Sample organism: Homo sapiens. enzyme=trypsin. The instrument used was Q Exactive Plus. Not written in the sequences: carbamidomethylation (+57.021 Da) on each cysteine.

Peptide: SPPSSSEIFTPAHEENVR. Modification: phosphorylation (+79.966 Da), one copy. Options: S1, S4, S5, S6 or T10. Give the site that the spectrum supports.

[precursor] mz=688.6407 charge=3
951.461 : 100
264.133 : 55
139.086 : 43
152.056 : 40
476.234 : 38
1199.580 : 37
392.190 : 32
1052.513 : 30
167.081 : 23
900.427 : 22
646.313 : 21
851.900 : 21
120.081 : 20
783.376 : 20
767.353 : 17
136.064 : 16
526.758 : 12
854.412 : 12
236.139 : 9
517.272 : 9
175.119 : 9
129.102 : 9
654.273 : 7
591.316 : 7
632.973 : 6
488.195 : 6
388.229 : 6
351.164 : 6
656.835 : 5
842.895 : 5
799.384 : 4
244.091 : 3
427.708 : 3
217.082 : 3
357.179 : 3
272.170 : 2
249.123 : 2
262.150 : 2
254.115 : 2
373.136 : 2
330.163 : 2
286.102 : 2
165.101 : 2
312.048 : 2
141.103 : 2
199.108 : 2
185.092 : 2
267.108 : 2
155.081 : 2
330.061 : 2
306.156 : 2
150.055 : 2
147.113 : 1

The modification sits at S1, so the peptide is S(+79.97)PPSSSEIFTPAHEENVR. Agreement with y(15)^2+ at 851.900 and y(16)^2+ at 900.427 is found for S1 but not for S4. A fit to y(15)^2+ at 851.900 and y(16)^2+ at 900.427 is obtained with S1 and not with S5. Judged by y(15)^2+ at 851.900 and y(16)^2+ at 900.427, the fit is to S1 and not to S6.

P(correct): 90%
Competing matches: SPPSSS(+79.97)EIFTPAHEENVR, probability 5%
Fragment matches (best match): y(1) 175.119, y(3) 388.229, y(4) 517.272, y(5) 646.313, y(6) 783.376, y(6)^2+ 392.190, y(7) 854.412, y(7)^2+ 427.708, y(8) 951.461, y(8)^2+ 476.234, y(9) 1052.513, y(9)^2+ 526.758, y(10) 1199.580, y(11)^2+ 656.835, y(15)^2+ 851.900, y(16)^2+ 900.427, y(17)^3+ 632.973, y(14)-H2O^2+ 799.384, y(15)-H2O^2+ 842.895, b(2)-H3PO4 167.081, b(3)-H3PO4 264.133, b(4)-H3PO4 351.164, b(7)-H3PO4 654.273, b(8)-H3PO4 767.353, int(PS) 185.092, int(TP) 199.108, int(SE) 217.082, int(EN) 244.091, int(FT) 249.123, int(HE) 267.108, int(PAH) 306.156, int(SEI) 330.163, int(EEN) 373.136, int(PSSSE) 488.195, imm. F 120.081